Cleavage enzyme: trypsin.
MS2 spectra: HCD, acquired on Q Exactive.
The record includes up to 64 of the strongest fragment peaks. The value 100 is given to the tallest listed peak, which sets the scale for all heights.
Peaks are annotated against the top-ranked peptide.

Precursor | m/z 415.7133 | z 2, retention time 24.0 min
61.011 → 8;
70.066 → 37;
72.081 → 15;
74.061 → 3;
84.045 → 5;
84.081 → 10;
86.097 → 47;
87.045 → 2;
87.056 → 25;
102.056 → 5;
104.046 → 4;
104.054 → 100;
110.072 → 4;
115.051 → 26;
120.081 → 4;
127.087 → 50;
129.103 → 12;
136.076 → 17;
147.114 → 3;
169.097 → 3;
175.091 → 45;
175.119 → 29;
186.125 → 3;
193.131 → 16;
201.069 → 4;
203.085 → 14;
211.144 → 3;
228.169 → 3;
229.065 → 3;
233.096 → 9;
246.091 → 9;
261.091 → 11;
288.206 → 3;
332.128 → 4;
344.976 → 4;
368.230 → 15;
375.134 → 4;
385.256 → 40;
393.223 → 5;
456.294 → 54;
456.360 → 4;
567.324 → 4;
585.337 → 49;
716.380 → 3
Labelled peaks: 70.066 [P immonium], 84.045 [E-H2O immonium], 86.097 [L/I immonium], 87.056 [a1], 102.056 [E immonium], 104.054 [M immonium], 115.051 [b1], 169.097 [int. AP], 175.119 [y1], 211.144 [int. PL], 233.096 [int. ME-CO], 246.091 [b2], 261.091 [int. ME], 288.206 [y2], 332.128 [int. MEA], 368.230 [y3-NH3], 375.134 [b3], 385.256 [y3], 456.294 [y4], 567.324 [y5-H2O], 585.337 [y5], 716.380 [y6]
Proposed peptide: (carb)-AMEAPLR, high
Formula: C34H59N11O11S; Intensity explained: 67%